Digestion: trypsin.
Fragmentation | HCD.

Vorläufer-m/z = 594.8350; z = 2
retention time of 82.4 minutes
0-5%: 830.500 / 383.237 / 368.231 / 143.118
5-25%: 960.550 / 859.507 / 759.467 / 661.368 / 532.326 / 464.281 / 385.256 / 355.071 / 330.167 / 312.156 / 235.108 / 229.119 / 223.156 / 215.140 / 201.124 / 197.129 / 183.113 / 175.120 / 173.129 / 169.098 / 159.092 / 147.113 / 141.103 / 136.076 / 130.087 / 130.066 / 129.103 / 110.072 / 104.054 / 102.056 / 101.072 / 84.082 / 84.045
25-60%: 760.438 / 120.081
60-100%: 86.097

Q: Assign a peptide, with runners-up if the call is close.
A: LDTVVEFPIR
Estimated probability: 99%
Other contenders: none close

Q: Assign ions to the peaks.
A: 175.120 y1 | 385.256 y3 | 532.326 y4 | 661.368 y5 | 760.438 y6 | 859.507 y7 | 960.550 y8 | 229.119 b2 | 330.167 b3 | 368.231 y3-NH3 | 312.156 b3-H2O | 201.124 a2 | 84.045 immonium E-H2O | 86.097 immonium L/I | 102.056 immonium E | 120.081 immonium F

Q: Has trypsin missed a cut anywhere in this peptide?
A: No site was missed.

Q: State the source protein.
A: Ubiquitin carboxyl-terminal hydrolase 4 (USP4, Q13107), residues 838 to 847.